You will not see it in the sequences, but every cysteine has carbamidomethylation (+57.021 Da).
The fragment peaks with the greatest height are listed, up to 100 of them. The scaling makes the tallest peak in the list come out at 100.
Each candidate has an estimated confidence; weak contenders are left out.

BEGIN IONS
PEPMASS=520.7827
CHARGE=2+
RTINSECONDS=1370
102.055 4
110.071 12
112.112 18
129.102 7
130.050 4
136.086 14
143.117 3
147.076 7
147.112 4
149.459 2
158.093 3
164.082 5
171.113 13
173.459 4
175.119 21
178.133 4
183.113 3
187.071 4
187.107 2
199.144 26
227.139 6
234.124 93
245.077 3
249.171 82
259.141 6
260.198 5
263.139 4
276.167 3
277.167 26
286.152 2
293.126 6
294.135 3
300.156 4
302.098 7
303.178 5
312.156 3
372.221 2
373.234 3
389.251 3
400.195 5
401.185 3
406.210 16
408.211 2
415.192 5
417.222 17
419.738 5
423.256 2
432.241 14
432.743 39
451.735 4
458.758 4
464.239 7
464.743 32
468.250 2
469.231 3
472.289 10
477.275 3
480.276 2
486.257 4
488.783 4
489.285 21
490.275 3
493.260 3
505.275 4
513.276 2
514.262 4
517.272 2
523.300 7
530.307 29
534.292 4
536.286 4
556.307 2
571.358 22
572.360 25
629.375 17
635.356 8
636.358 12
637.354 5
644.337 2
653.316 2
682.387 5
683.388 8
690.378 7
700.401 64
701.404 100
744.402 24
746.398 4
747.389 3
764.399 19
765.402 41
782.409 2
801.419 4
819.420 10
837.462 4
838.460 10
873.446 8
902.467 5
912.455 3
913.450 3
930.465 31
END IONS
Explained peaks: immonium E = 102.055, immonium H = 110.071, a_1 = 112.112, y_1-NH3 = 158.093, y_1 = 175.119, a_2 = 249.171, y_2-NH3 = 259.141, y_2 = 276.167, b_2 = 277.167, y_3-NH3 = 372.221, y_3 = 389.251, b_3 = 406.210, y_4-CH4SO = 472.289, p-CH4SO++ = 488.783, b_4 = 505.275, y_4 = 536.286, y_5-CH4SO = 571.358, y_5 = 635.356, y_6-CH4SO = 700.401, b_6-CH4SO = 701.404, b_6-H2O = 747.389, y_6 = 764.399, b_6 = 765.402, y_7-CH4SO = 837.462
ID: [+26.0157]-IHEVM[+15.9949]ITR 80%; else another sequence or form 20%
Precursor neutral mass: 1039.551 Da

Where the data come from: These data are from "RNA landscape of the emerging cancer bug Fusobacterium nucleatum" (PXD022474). Organism: Fusobacterium nucleatum subsp. nucleatum ATCC 23726. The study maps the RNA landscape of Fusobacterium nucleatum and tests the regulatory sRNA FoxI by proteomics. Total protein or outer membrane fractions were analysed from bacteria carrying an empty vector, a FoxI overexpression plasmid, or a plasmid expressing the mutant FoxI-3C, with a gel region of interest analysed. Experimental condition: strain: ATCC 23726. Protease for the digest: trypsin. Acquisition details: instrument Orbitrap Fusion, fragmentation HCD.